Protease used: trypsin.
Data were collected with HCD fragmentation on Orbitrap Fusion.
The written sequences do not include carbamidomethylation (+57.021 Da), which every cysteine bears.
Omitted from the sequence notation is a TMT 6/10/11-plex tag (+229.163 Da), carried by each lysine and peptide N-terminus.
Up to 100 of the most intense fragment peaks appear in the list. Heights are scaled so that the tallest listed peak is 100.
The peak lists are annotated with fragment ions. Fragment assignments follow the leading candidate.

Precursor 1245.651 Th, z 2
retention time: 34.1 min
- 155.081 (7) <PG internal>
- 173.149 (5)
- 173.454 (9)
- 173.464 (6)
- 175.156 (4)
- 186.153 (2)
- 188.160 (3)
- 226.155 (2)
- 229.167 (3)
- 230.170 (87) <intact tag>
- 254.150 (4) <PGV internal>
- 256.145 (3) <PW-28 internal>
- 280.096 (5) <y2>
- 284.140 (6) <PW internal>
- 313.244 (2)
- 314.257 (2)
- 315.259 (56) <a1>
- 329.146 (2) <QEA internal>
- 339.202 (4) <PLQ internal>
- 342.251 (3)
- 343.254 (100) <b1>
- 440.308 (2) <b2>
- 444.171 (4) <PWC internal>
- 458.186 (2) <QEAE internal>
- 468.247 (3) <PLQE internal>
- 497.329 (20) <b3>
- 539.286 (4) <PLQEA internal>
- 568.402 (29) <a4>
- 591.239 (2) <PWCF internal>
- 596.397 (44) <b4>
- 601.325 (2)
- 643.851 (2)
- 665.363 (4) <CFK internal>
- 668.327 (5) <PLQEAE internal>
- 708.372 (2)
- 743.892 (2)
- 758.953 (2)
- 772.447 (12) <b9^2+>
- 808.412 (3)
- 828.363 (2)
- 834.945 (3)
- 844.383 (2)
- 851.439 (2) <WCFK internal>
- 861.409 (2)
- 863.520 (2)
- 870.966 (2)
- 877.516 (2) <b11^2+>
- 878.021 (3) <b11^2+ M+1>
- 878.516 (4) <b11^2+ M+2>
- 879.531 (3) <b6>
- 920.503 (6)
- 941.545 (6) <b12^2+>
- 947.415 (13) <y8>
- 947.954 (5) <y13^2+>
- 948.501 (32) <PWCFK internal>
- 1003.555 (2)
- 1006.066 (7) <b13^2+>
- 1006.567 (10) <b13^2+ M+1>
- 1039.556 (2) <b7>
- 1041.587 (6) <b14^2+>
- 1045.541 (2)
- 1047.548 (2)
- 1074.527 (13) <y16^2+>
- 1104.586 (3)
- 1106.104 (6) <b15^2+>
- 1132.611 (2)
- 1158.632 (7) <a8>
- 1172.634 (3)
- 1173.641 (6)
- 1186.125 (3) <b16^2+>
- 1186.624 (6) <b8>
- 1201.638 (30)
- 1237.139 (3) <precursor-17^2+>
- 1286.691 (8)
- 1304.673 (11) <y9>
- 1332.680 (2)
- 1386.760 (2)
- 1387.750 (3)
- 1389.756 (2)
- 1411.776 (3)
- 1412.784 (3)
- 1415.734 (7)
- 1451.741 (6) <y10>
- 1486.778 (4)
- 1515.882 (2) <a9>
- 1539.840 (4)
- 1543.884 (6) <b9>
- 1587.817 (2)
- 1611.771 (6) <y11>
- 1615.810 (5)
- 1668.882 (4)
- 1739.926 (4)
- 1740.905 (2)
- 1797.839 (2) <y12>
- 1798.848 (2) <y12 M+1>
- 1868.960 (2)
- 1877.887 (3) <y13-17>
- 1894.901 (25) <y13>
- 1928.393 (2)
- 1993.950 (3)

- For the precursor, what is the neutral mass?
  2489.287 Da; that is (m/z − 1.00728) times 2.

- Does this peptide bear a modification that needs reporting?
  No modification to report.

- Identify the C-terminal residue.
  Threonine, written T.

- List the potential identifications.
  IPGVPWCFKPLQEAECT, confident, 99%

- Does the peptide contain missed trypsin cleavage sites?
  Count: 0.

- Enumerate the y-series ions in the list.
  y2, y8, y9, y10, y11, y12, y13 and y16.

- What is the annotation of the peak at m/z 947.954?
  The signal at m/z 947.954 is annotated y13^2+: the last 13 residues (PWCFKPLQEAECT), charge 2+.

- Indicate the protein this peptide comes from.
  Trefoil factor 3 (TFF3, Q07654), residues 63 to 79.